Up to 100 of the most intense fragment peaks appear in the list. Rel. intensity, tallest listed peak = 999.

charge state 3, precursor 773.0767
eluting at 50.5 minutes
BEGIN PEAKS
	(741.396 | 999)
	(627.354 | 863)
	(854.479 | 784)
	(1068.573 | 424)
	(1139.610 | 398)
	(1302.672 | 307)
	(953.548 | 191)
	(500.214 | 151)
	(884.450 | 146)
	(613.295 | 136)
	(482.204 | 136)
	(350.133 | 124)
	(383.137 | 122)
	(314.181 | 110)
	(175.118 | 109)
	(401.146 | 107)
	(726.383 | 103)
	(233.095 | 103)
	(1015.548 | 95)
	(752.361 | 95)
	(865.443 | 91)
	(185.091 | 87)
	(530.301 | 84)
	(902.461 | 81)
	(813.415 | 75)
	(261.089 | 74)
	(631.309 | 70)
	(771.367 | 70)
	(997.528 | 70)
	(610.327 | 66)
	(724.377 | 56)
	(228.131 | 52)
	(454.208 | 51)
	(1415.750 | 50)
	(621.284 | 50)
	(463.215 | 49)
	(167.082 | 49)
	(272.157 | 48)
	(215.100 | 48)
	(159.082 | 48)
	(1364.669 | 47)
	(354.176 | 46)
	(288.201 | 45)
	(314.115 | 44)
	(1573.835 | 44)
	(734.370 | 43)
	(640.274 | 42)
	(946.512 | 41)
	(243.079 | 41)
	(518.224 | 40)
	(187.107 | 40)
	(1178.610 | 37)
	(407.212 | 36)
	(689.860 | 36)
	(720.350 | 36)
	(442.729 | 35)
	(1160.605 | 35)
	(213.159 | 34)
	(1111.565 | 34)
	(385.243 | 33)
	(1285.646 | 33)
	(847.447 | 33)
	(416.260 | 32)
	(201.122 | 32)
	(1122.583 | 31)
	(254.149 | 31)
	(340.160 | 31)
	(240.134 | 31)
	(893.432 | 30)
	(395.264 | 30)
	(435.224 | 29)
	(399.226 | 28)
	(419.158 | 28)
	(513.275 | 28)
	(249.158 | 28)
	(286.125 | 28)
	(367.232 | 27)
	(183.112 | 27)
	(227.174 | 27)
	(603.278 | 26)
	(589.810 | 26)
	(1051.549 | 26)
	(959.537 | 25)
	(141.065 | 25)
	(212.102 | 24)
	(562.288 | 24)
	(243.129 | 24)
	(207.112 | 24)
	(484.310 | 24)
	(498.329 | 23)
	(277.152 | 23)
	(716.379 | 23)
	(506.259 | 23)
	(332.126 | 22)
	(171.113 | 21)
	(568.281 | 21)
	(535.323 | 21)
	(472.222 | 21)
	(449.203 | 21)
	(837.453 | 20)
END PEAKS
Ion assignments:
175.118: y1 +R
288.201: y2 +I
416.260: y3 +Q
530.301: y4 +N
627.354: y5 +P
314.181: y5^2
741.396: y6 +N
854.479: y7 +I
953.548: y8 +V
1068.573: y9 +D
1139.610: y10 +A
1302.672: y11 +Y
1415.750: y12 +L
1573.835: y14 +SA
261.089: b2 +EM
332.126: b3 +A
419.158: b4 +S
518.224: b5 +V
631.309: b6 +L
902.461: b9 +LSA
1015.548: b10 +L
1178.610: b11 +Y
1364.669: b13 +AD
513.275: y4-17
610.327: y5-17
724.377: y6-17
837.453: y7-17
1051.549: y9-17
1122.583: y10-17
1285.646: y11-17
243.079: b2-18
314.115: b3-18
401.146: b4-18
500.214: b5-18
613.295: b6-18
726.383: b7-18
813.415: b8-18
884.450: b9-18
997.528: b10-18
1160.605: b11-18
233.095: a2
183.112: int LS-18
187.107: int SV
201.122: int LS
212.102: int NP
213.159: int VL
215.100: int DV
227.174: int LL
228.131: int IN
249.158: int LY-28
254.149: int LSA-18
272.157: int LSA
277.152: int LY
340.160: int PNQ
350.133: int YAD
385.243: int LLSA
435.224: int SALY
449.203: int YADV
463.215: int LYAD
Proposed peptide: EMASVLLSALYADVINPNQIR (secure, 99%)
Modified residues: none | Molecular formula: C102H169N27O32S | Monoisotopic mass: 2316.2148 Da | Backbone bonds with an ion: 18 of 20 | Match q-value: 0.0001 | Measured neutral mass: 2316.208 Da

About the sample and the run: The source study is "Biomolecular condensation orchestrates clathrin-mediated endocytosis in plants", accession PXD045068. The biological material was derived from Arabidopsis thaliana. Sample conditions: strain: PSB-D; material: cell suspension culture. The digestion used trypsin. Tandem mass spectra were obtained on Q Exactive.